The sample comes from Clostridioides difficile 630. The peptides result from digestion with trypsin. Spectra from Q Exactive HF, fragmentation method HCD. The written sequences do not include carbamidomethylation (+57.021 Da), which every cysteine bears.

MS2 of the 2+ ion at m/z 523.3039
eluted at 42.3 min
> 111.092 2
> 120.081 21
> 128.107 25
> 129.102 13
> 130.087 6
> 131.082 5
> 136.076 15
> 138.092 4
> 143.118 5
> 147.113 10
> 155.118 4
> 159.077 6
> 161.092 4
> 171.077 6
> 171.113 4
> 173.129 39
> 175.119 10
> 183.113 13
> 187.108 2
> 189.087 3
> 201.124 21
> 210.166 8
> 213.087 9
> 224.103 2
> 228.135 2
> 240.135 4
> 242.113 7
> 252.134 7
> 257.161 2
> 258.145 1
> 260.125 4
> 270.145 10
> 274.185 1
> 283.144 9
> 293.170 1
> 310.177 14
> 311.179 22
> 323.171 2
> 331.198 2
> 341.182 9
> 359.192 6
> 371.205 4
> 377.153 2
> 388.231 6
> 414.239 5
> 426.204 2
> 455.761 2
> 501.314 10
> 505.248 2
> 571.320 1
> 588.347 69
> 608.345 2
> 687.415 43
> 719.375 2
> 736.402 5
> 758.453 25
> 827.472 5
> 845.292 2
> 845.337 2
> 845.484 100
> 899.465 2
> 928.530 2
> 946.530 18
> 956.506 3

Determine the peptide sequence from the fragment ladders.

The neutral mass calculated from the precursor m/z 523.3039 and charge 2+ is 1044.593 Da.

We read the y series from the C-terminus, starting from water plus a proton (19.018):
y1 175.119: +156.101 = R
y2 274.185: +99.066 = V
y3 388.231: +114.046 = N
y4 501.314: +113.083 = L/I
y5 588.347: +87.033 = S
y6 687.415: +99.068 = V
y7 758.453: +71.038 = A
y8 845.484: +87.031 = S
y9 946.530: +101.046 = T
Final y -> MH+: 99.07 = V

Beginning at a proton (1.007), read the b ions from the N-terminus:
b2 201.124: +200.117 = perhaps L/I + S, or T + V (order unknown)
b4 359.192: +158.068 = perhaps A + S, or G + T (order unknown)

The spectrum matches VTSAVSLNVR, whose calculated mass is 1044.593 Da. Note that the steps do not separate L from I.

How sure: 0.99
Assigned peaks: 131.082 internal-SA-CO, 143.118 internal-AV-CO, 159.077 internal-SA, 161.092 internal-TS-CO, 171.077 internal-TS-H2O, 171.113 internal-AV, 173.129 a2, 175.119 y1, 183.113 b2-H2O, 187.108 internal-VS, 189.087 internal-TS, 201.124 b2, 228.135 internal-LN, 240.135 internal-SAV-H2O, 242.113 internal-TSA-H2O, 257.161 y2-NH3, 258.145 internal-SAV, 260.125 internal-TSA, 270.145 b3-H2O, 274.185 y2, 331.198 a4, 341.182 b4-H2O, 359.192 b4, 371.205 y3-NH3, 388.231 y3, 414.239 y8-H2O 2+, 501.314 y4, 571.320 y5-NH3, 588.347 y5, 687.415 y6, 758.453 y7, 827.472 y8-H2O, 845.484 y8, 928.530 y9-H2O, 946.530 y9